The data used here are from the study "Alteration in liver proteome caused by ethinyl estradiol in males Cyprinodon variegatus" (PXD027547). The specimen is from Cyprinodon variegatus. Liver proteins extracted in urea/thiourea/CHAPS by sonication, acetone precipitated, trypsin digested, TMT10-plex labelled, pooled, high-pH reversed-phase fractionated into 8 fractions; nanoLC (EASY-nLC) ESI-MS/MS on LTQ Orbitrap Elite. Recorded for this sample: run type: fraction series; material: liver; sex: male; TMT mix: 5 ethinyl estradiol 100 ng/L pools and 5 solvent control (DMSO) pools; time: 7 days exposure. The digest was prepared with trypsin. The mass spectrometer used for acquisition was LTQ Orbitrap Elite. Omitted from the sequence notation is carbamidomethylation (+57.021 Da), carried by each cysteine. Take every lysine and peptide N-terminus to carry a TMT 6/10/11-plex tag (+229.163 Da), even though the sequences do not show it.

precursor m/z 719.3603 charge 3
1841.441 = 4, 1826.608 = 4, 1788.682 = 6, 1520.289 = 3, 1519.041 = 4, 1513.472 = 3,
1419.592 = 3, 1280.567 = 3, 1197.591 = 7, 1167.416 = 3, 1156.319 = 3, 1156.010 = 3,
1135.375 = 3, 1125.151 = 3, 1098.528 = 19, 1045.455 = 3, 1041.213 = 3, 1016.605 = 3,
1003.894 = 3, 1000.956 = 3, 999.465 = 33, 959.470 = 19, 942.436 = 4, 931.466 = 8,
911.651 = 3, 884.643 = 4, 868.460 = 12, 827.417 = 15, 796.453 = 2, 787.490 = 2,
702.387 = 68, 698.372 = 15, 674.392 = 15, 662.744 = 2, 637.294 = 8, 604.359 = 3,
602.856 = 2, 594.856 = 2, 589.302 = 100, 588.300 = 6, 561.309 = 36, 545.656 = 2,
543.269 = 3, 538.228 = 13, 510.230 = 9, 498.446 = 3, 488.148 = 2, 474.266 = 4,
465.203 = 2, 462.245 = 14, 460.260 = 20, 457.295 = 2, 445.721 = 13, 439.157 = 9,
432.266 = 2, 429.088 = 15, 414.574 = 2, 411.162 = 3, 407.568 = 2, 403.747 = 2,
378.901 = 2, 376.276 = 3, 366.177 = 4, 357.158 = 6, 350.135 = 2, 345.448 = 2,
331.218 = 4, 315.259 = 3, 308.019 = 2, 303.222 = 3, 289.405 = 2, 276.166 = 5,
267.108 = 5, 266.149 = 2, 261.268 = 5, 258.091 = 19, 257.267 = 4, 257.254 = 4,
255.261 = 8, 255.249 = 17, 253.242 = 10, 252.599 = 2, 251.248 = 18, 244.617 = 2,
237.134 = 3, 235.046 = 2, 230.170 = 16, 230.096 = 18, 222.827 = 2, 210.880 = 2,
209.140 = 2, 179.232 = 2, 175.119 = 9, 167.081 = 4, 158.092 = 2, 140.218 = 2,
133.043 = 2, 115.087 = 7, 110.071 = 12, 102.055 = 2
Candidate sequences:
- TEEIPCVVGDEHVWTR | 99%
Formula: C91[13C]4H147N24[15N]O30S | Precursor error: +0.9 ppm | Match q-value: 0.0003 | Residues whose order the peaks leave open: P5-C6
Peaks accounted for: 102.06 [immonium E], 110.07 [immonium H], 133.04 [immonium C(cam)], 158.09 [y1-NH3+], 175.12 [y1+], 209.14 [int(HV-CO)], 230.10 [int(PC-CO)], 230.17 [intact tag], 237.13 [int(HV)], 258.09 [int(PC)], 267.11 [int(EH)], 276.17 [y2+], 303.22 [a1+], 331.22 [b1+], 357.16 [int(PCV)], 366.18 [int(EHV)], 432.27 [a2+], 439.16 [int(GDEH)], 460.26 [b2+], 462.25 [y3+], 561.31 [y4+], 589.30 [b3+], 674.39 [a4+], 698.37 [y5+], 702.39 [b4+], 827.42 [y6+], 942.44 [y7+], 959.47 [b6+], 999.47 [y8+], 1098.53 [y9+], 1197.59 [y10+]